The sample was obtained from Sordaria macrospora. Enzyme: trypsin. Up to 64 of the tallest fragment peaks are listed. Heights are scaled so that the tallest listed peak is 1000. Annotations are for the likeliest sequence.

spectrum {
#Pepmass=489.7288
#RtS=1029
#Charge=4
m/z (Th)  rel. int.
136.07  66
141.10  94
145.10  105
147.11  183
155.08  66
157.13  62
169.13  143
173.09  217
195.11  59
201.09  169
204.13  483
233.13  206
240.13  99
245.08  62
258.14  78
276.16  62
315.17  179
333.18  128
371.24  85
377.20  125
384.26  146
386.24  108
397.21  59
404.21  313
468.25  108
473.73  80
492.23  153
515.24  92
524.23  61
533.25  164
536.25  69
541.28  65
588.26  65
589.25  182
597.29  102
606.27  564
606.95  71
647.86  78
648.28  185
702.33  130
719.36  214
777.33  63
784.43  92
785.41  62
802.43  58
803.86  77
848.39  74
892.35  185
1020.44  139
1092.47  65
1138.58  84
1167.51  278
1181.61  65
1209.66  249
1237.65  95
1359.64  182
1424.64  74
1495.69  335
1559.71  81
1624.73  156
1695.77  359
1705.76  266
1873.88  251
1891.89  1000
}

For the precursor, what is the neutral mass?
Computed: 1954.886 Da. Method: (m/z − 1.00728) × 4.

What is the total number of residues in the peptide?
17 residues long.

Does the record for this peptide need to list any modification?
Yes. Modification list: oxidation on M1.

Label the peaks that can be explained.
147.11,y1
204.13,y2
333.18,y3
404.21,y4
533.25,y5
648.28,y6
777.33,y7
892.35,y8
1020.44,y9
1167.51,y10
1495.69,y13
1624.73,y14
1695.77,y15
848.39,y15 2+
315.17,y3-H2O
515.24,y5-H2O
397.21,b4-CH4SO
468.25,b5-CH4SO
597.29,b6-CH4SO
1359.64,b12-CH4SO
233.13,a2
473.73,precursor-CH4SO 4+

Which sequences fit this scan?
1. M[Oxidation]LAEAEKFKDEDEAEGK (almost certain, 99%)

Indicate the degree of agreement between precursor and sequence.
Calculation gives m/z 489.7280, hence an error of +1.6 ppm.

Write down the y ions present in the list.
y1, y2, y3, y4, y5, y6, y7, y8, y9, y10, y13, y14 and y15.

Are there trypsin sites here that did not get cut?
2 in total, after K7 and K9.